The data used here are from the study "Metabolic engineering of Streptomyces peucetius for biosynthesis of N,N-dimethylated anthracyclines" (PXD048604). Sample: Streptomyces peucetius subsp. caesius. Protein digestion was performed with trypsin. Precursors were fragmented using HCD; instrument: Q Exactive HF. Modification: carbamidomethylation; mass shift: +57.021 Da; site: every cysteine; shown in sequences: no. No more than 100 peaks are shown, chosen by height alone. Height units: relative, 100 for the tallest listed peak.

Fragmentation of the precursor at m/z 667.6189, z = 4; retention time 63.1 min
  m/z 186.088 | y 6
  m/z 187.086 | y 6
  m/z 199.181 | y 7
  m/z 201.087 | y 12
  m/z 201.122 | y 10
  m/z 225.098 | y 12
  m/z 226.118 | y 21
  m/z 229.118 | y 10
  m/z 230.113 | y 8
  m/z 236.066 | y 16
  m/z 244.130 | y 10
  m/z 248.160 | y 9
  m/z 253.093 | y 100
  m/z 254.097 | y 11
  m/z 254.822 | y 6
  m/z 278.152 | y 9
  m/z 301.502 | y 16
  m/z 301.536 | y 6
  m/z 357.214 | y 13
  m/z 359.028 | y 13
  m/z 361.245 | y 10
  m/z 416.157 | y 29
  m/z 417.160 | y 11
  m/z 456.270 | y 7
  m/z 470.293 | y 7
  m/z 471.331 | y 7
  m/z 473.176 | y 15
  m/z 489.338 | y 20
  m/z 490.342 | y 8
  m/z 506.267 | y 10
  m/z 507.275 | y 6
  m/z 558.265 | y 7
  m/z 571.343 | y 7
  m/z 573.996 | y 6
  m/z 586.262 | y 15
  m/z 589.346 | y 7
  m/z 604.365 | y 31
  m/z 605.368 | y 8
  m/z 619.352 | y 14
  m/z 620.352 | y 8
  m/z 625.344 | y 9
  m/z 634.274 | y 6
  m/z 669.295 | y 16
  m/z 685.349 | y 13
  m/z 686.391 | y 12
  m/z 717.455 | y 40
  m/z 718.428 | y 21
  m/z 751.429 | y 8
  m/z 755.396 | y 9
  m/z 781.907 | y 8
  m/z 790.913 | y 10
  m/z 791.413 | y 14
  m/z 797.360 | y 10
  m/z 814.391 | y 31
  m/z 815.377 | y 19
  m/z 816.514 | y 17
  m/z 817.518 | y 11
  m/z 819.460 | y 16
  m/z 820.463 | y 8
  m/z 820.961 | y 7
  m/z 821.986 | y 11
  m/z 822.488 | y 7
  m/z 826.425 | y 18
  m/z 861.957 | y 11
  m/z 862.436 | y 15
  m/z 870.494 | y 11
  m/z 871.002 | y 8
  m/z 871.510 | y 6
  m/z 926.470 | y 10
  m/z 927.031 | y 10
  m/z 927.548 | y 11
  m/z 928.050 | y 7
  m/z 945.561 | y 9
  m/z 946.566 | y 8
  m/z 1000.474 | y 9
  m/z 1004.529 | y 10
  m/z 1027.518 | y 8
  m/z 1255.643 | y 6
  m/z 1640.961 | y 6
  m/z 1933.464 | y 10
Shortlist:
#1 DHYGITQLVARPGTAAAEVLDKLTK, probability 99%
Modified residues: none; Molecular formula: C118H195N33O37; Theoretical neutral mass: 2666.4392 Da; Intensity explained: 61%; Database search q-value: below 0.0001; Precursor neutral mass: 2666.446 Da; Residues the ladder does not order: D1-H2, T6-Q7, A10-T14, T24-K25
Fragment annotation:
201.09	internal AE
201.12	internal EV-CO
225.10	a2
229.12	internal EV
230.11	internal TQ
244.13	internal DK
248.16	y2
253.09	b2
254.10	b2 iso1
357.21	internal LDK
361.25	y3
416.16	b3
417.16	b3 iso1
471.33	y4-H2O
473.18	b4
489.34	y4
490.34	y4 iso1
558.27	a5
586.26	b5
604.37	y5
605.37	y5 iso1
669.30	b6-H2O
717.46	y6
751.43	y22+++
755.40	b14++
781.91	b15-H2O++
790.91	b15++
791.41	b15++ iso1
797.36	b7-H2O
815.38	b7
816.51	y7
817.52	y7 iso1
826.43	b16++
861.96	b17++
870.49	y17++
871.00	y17++ iso1
871.51	y17++ iso2
926.47	b18++
927.55	y8-H2O
945.56	y8
946.57	y8 iso1
1027.52	b9